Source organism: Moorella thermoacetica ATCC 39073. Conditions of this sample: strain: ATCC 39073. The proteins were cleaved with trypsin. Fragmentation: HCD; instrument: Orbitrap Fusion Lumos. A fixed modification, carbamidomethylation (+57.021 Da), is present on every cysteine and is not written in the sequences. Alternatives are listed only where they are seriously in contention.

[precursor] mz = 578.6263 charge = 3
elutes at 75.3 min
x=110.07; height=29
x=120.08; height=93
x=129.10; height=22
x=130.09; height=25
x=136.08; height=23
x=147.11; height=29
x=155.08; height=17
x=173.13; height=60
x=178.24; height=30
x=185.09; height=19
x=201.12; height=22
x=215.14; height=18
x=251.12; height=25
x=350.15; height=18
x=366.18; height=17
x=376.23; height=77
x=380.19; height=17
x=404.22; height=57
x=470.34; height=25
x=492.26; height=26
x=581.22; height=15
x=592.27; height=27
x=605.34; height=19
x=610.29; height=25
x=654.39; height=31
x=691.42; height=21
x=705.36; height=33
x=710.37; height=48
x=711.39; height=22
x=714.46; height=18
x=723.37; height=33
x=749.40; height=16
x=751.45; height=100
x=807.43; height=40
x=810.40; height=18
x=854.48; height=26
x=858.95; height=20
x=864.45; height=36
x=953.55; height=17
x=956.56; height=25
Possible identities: {"EHLQ(deam)TLFGPGYELTK": 0.85}
PTMs: deamidation on Q4
Elemental formula: C80H120N18O25
Bonds covered: 7 of 14
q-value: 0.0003
Measured neutral mass: 1732.857 Da
Peak annotations: [(147.11, "y1"), (710.37, "y6"), (807.43, "y7"), (404.22, "y7^2+"), (864.45, "y8"), (380.19, "b3"), (610.29, "b5"), (723.37, "b6"), (129.10, "y1-18"), (130.09, "y1-17"), (592.27, "b5-18"), (705.36, "b6-18"), (155.08, "internal-GP"), (215.14, "internal-TL"), (110.07, "imm H"), (120.08, "imm F"), (136.08, "imm Y")]